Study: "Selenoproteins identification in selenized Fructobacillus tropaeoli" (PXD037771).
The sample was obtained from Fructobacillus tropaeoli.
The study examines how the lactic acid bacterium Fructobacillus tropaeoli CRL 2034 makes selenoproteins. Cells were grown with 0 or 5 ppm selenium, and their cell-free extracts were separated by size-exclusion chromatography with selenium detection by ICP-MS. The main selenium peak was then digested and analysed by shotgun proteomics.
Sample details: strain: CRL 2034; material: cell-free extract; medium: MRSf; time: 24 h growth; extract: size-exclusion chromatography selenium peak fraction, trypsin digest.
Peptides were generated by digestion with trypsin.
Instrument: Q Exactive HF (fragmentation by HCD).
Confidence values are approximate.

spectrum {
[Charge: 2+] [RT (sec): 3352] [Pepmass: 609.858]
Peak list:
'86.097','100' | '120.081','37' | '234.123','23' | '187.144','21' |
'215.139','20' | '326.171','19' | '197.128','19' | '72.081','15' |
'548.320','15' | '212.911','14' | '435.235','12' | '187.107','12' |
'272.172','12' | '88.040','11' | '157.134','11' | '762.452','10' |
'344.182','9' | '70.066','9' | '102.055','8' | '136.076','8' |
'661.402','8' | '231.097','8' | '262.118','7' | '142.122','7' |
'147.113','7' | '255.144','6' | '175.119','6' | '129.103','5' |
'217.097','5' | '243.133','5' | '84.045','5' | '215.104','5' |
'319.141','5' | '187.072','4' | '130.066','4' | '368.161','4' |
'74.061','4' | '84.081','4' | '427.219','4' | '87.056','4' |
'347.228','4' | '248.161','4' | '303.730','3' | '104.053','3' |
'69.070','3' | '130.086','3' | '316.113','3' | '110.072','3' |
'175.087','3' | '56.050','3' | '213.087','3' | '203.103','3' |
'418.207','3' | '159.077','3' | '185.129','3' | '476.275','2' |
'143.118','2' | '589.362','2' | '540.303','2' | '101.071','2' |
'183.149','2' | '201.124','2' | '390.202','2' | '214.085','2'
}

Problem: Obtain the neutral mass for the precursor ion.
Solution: Neutral mass: 1217.701 Da; formula: (m/z − 1.00728) × 2.

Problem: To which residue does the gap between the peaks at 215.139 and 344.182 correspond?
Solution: The interval measures 129.043 and matches glutamate (E), residue mass 129.043.

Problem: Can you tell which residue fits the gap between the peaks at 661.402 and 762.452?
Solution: Here the gap is 101.050, a match for threonine (T) with its residue mass of 101.048.

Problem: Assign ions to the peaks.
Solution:
* 86.097 = imm(L/I)
* 187.144 = a2+
* 215.139 = b2+
* 326.171 = b3-H2O+
* 197.128 = b2-H2O+
* 548.320 = y4+
* 435.235 = y3+
* 272.172 = y2+
* 762.452 = y6+
* 344.182 = b3+
* 70.066 = imm(P)
* 102.055 = imm(E)
* 136.076 = imm(Y)
* 661.402 = y5+
* 231.097 = int TE
* 255.144 = y2-NH3+
* 175.119 = y1+
* 243.133 = int EL
* 84.045 = imm(E-H2O)
* 74.061 = imm(T)
* 213.087 = int TE-H2O
* 203.103 = int TE-CO
* 418.207 = y3-NH3+
* 540.303 = b5-H2O+

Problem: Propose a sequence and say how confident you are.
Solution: ITELTILYPR, firm, 99%

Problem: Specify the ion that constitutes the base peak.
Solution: m/z 86.097, ion imm(L/I), the immonium ion of leucine or isoleucine.

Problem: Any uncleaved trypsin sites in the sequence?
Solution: There are none.

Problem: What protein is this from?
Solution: Uncharacterized protein (FTRO_0012920, A0A3F3GX48), residues 5 to 14.

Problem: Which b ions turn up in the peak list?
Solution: b2 and b3.